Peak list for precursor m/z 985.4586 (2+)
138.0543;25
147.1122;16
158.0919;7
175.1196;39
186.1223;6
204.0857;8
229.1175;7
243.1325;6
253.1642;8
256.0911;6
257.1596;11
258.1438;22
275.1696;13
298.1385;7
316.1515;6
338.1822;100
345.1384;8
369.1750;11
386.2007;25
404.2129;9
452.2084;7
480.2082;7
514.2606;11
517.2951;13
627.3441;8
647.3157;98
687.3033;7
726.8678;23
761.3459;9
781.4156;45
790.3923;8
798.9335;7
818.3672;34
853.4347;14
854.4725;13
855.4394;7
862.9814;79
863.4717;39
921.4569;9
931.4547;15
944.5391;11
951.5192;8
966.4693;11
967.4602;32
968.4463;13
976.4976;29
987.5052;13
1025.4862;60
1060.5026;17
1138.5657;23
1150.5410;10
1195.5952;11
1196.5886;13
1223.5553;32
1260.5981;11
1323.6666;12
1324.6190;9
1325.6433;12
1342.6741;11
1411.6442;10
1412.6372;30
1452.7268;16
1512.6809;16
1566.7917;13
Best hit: IDSAATSTYELGNPPDYR (0.99)
Calculated monoisotopic mass: 1968.9065 Da; Error: -2.0 ppm; Matched intensity: 35%; Observed mass: 1968.903 Da
Peak labels:
y(1)-NH3 158.0919
y(1) 175.1196
b(2) 229.1175
b(3)-H2O 298.1385
b(3) 316.1515
y(2) 338.1822
int DSAA 345.1384
b(4)-H2O 369.1750
y(5) 647.3157
y(6) 761.3459
y(7) 818.3672
y(8) 931.4547
y(9) 1060.5026
y(10) 1223.5553
y(11) 1324.6190
y(12) 1411.6442
y(13) 1512.6809
Looks chimeric with: EDLRLPEGDLGKEIEQK/2 at m/z 985.01, with y(1) 147.1122, y(2) 275.1696, y(3) 404.2129, b(4) 514.2606, y(4) 517.2951, b(5) 627.3441, b(7) 853.4347, y(8) 944.5391, b(9) 1025.4862, b(10) 1138.5657, b(11) 1195.5952, y(12) 1342.6741, b(13) 1452.7268

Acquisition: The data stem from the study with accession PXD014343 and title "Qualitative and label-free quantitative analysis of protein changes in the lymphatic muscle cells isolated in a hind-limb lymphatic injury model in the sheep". The sample comes from Ovis aries. Recorded for this sample: material: primary lymphatic muscle cells (cultured); medium: DMEM high glucose with 10% fetal bovine serum; pooling: cells pooled from three sheep by leg of origin. The protease here was trypsin. Which instrument? Q Exactive.